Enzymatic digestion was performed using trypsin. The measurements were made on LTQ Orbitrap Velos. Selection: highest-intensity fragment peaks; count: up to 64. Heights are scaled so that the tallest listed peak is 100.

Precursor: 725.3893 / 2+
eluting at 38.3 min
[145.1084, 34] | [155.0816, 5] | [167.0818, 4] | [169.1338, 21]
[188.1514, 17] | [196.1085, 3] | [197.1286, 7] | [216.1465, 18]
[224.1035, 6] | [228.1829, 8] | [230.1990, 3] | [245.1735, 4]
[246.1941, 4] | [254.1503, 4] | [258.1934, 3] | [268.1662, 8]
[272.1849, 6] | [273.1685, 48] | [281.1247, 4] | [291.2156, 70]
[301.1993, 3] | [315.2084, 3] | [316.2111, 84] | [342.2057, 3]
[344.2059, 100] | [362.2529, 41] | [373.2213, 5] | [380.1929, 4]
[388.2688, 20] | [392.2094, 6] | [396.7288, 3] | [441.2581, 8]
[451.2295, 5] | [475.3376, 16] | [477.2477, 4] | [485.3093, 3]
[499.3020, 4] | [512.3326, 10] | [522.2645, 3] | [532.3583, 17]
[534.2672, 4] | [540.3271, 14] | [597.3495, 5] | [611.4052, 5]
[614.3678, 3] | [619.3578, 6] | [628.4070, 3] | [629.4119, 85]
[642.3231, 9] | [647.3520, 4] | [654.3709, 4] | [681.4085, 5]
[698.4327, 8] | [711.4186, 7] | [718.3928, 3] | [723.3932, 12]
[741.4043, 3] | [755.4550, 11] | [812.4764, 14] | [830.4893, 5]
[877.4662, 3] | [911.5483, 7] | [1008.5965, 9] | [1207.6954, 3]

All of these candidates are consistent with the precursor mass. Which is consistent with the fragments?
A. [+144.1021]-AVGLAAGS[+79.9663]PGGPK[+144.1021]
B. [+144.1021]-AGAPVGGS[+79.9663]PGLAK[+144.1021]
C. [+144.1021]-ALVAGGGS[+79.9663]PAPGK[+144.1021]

Which one? B, [+144.1021]-AGAPVGGS[+79.9663]PGLAK[+144.1021].

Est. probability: 99%
Peak annotations: [(145.1084, "whole tag"), (155.0816, "internal-PG"), (169.1338, "internal-PV-CO"), (188.1514, "a1"), (197.1286, "internal-PV"), (216.1465, "b1"), (245.1735, "a2"), (254.1503, "internal-PVG"), (268.1662, "internal-APV"), (273.1685, "b2"), (291.2156, "y1"), (316.2111, "a3"), (344.2059, "b3"), (362.2529, "y2"), (441.2581, "b4"), (475.3376, "y3"), (512.3326, "a5"), (532.3583, "y4"), (540.3271, "b5"), (597.3495, "b6"), (629.4119, "y5"), (654.3709, "b7"), (698.4327, "y6-H3PO4"), (723.3932, "b8-H3PO4"), (755.4550, "y7-H3PO4"), (812.4764, "y8-H3PO4"), (877.4662, "b10-H3PO4"), (911.5483, "y9-H3PO4"), (1008.5965, "y10-H3PO4")]